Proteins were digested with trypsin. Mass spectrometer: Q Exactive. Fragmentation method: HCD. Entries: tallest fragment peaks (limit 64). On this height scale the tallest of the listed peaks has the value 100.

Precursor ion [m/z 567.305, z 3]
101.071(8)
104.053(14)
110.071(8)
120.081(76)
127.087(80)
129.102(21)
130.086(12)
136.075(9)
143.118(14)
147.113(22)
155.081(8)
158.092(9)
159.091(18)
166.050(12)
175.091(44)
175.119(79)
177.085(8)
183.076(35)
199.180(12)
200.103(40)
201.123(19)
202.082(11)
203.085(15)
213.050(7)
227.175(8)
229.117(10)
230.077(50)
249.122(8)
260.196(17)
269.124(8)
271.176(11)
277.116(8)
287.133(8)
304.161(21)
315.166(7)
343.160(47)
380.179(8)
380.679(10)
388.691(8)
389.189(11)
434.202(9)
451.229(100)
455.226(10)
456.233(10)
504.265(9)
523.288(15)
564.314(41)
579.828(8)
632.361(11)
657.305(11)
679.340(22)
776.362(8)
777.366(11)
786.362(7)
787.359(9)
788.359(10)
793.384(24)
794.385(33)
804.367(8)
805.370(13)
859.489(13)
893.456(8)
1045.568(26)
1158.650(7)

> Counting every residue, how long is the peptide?
14 residues long.

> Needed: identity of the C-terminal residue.
Lysine, K.

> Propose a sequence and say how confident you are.
  AQNDLIWNIKDELK [high, 99%]

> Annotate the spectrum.
y1: 147.113
y2: 260.196
y4: 504.265
y5: 632.361
y7: 859.489
y8: 1045.568
y8++: 523.288
y9: 1158.650
y9++: 579.828
b2: 200.103
y1-H2O: 129.102
y1-NH3: 130.086
b2-NH3: 183.076
Q immonium: 101.071
W immonium: 159.091